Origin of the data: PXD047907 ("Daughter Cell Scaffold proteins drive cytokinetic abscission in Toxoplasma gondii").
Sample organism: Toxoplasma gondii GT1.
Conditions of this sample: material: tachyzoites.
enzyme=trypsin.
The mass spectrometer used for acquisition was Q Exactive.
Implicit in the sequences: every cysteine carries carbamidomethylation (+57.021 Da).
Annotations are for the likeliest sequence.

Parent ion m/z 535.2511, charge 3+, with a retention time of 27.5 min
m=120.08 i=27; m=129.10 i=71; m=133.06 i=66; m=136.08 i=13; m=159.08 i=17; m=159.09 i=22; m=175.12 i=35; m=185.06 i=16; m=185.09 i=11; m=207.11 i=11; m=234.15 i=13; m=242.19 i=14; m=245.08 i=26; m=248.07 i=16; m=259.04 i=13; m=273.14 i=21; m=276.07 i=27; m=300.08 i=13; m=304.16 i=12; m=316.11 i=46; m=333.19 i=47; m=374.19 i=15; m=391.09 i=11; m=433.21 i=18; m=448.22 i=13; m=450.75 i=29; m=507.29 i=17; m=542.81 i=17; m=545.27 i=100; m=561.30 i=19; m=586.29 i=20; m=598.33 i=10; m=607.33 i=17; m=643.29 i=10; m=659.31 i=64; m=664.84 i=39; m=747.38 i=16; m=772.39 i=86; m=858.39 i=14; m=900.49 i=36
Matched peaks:
175.12 y1 +R
333.19 y3 +SA
448.22 y4 +D
545.27 y5 +P
273.14 y5++
659.31 y6 +N
772.39 y7 +L
900.49 y8 +K
450.75 y8++
507.29 y9++ +L
542.81 y10++ +A
607.33 y11++ +E
664.84 y12++ +D
276.07 b2 +DC
391.09 b3 +D
598.33 y11-H2O++
248.07 a2
159.08 internal SA
242.19 internal LK
245.08 internal DE
316.11 internal DEA
ID: DCDEALKLNPDSAR
Assignment confidence: almost certain, 99%
Also possible: none found
Mods: only the fixed ones; Elemental formula: C64H106N20O26S; Error: +0.4 ppm; Matched intensity: 63%; Cleavages seen: 11 of 13; Protein's organism: Toxoplasma gondii; Measured neutral mass: 1602.731 Da; Stretches of unproven order: D1-C2, S12-A13